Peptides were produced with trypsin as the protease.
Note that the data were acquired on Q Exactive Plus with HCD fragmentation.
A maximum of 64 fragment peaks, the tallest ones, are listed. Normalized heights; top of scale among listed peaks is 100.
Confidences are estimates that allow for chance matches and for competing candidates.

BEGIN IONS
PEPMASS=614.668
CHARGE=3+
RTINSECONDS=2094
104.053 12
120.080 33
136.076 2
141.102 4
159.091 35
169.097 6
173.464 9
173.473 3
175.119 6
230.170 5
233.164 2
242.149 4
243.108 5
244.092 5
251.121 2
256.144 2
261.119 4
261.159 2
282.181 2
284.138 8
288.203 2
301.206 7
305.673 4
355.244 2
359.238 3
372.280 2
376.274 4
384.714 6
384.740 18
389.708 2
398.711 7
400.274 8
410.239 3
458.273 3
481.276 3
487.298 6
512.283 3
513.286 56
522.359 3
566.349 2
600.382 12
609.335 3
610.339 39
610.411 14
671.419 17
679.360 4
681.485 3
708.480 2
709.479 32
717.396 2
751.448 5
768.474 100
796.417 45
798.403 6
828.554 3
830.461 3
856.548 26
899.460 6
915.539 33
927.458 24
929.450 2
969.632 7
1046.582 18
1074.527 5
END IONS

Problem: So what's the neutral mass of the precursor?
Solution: That works out to 1840.982 Da: (m/z − 1.00728) × 3.

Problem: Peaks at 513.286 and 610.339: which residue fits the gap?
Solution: It works out to 97.053, which fits proline (P) (residue mass 97.053).

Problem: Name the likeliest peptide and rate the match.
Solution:
#1 (tmt)-APDPWMFPALQALR, 99%

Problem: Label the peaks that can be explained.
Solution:
| m/z | ion |
|---|---|
| 175.119 | y(1) |
| 288.203 | y(2) |
| 359.238 | y(3) |
| 487.298 | y(4) |
| 600.382 | y(5) |
| 671.419 | y(6) |
| 768.474 | y(7) |
| 384.740 | y(7)(2+) |
| 915.539 | y(8) |
| 458.273 | y(8)(2+) |
| 1046.582 | y(9) |
| 301.206 | b(1) |
| 513.286 | b(3) |
| 610.339 | b(4) |
| 796.417 | b(5) |
| 927.458 | b(6) |
| 1074.527 | b(7) |
| 751.448 | y(7)-NH3 |
| 899.460 | a(6) |
| 141.102 | PA-CO internal |
| 169.097 | PA internal |
| 242.149 | LQ internal |
| 256.144 | PW-CO internal |
| 282.181 | PAL internal |
| 284.138 | PW internal |
| 410.239 | PALQ internal |
| 481.276 | PALQA internal |
| 104.053 | imm. M |
| 120.080 | imm. F |
| 159.091 | imm. W |
| 230.170 | cleaved tag |

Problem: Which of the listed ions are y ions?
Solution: y1, y2, y3, y4, y5, y6, y7, y8 and y9.

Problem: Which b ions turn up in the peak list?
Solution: b1, b3, b4, b5, b6 and b7.